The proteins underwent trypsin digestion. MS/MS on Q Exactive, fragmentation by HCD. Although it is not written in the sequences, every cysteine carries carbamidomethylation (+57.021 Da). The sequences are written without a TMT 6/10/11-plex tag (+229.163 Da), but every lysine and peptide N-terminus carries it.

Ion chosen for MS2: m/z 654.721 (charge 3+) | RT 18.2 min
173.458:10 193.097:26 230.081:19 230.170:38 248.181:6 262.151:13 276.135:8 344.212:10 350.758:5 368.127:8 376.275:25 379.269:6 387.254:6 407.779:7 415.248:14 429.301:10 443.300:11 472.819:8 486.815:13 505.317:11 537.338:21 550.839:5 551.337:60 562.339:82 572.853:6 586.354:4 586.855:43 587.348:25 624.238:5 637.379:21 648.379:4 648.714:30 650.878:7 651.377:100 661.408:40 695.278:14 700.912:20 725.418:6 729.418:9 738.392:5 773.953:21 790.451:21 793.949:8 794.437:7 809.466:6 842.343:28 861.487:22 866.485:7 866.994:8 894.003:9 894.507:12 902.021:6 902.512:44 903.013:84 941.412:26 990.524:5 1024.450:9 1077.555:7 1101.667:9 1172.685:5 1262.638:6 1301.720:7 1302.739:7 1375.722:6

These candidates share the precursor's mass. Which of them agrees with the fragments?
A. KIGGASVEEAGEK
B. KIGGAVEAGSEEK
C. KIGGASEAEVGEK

C

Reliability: confident
Interpreted peaks:
b9^2: 651.377
y3: 562.339
b7^2: 551.337
b8^2: 586.855
y4: 661.408
tag ion: 230.170
precursor-H2O^3: 648.714
y1: 376.275
y6: 861.487
y5: 790.451
b10^2: 700.912
b6^2: 486.815
b5^2: 443.300
y2: 505.317
b11^2: 729.418
b7: 1101.667
b12^2: 793.949
b4^2: 407.779
y8: 1077.555
y11: 1262.638
b3^2: 379.269
y12: 1375.722
y7: 990.524
b2^2: 350.758